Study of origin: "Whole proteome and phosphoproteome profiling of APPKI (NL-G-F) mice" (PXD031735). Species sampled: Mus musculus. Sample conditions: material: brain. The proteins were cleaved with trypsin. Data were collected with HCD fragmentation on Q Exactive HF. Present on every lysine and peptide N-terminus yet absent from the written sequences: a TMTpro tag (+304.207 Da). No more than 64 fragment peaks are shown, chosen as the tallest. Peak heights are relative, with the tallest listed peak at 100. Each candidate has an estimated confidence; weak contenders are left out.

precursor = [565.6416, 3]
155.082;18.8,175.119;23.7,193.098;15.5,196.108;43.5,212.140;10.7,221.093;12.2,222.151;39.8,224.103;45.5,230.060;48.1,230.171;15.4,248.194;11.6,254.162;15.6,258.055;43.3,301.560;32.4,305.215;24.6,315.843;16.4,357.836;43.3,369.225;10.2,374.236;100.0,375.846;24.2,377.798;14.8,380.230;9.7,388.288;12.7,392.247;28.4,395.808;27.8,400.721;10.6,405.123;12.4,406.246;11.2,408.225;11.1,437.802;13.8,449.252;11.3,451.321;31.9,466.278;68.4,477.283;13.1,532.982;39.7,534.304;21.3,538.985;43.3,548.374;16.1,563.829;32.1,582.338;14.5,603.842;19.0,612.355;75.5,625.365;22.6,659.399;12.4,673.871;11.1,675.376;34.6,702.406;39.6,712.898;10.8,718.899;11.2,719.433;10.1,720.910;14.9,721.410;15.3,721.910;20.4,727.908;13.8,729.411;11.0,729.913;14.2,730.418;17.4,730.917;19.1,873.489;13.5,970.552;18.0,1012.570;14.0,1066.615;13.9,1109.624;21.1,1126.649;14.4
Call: S(+79.97)PPGPGVPRPPPR - very strong, 99%
Modifications: phosphorylation on S1; Chemical formula: C67[13C]7H121N20[15N]2O21P; Calculated mass: 1693.8990 Da; Bond coverage: 6 of 12; Source protein: Transmembrane protein 163 (Tmem163, Q8C996); Location: 11-23; Measured neutral mass: 1693.903 Da; Order taken from the database: P3-V7, P8-R9
Peaks accounted for:
* 612.355 = y12^2
* 466.278 = y4
* 532.982 = precursor-H3PO4^3
* 702.406 = y6-NH3
* 563.829 = y11^2
* 305.215 = intact tag
* 175.119 = y1
* 625.365 = b4-H3PO4
* 1109.624 = y11-NH3
* 603.842 = y12-NH3^2
* 254.162 = y2-H2O
* 1126.649 = y11
* 1012.570 = y10-NH3
* 449.252 = y4-NH3
* 408.225 = int(PGPGV)
* 369.225 = y3
* 719.433 = y6